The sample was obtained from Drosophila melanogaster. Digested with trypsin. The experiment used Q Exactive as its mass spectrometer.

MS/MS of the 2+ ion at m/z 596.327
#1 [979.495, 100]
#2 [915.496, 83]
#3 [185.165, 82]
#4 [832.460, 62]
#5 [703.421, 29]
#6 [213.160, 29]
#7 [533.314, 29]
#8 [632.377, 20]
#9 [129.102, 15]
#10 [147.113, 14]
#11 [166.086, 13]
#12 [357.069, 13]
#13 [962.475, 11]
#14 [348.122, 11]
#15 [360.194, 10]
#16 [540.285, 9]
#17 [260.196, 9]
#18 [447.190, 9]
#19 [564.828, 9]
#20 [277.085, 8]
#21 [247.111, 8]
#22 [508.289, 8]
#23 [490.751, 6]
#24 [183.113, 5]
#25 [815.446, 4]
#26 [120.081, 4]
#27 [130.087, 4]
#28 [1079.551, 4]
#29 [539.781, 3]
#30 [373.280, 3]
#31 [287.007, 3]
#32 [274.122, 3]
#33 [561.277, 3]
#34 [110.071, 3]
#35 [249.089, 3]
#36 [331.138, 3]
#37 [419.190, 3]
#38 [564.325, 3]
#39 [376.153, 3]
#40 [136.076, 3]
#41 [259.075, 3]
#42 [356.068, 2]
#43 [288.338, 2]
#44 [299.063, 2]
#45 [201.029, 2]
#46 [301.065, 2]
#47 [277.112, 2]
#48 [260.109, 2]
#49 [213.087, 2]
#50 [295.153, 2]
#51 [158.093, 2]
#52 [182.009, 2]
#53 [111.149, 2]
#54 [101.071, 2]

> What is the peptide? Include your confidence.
{"IVM[+15.9949]EAVC[+57.0215]ILK": 0.99}

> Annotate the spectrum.
y1-H2O 129.102
y1-NH3 130.087
y1 147.113
a2 185.165
b2 213.160
internal VM[+15.9949] 247.111
internal M[+15.9949]E-CO 249.089
internal M[+15.9949]E-H2O 259.075
y2 260.196
internal C[+57.0215]I 274.122
internal M[+15.9949]E 277.085
internal M[+15.9949]EA 348.122
b3 360.194
y3 373.280
internal VM[+15.9949]E 376.153
internal VM[+15.9949]EA 447.190
y4 533.314
y9^2 539.781
precursor-CH4SO^2 564.325
y5 632.377
y6 703.421
y7-NH3 815.446
y7 832.460
y8-CH4SO 915.496
y8-NH3 962.475
y8 979.495

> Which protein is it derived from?
Dynein axonemal heavy chain 7 (Dhc36C, A0A6H2EJG3), residues 2694 to 2703.

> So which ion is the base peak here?
The signal at m/z 979.495 is annotated y8: the last 8 residues (MEAVCILK), charge 1+.

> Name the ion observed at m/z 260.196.
The annotation at m/z 260.196 is y2, which stands for the last 2 residues (LK), charge 1+.

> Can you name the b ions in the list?
b2 and b3.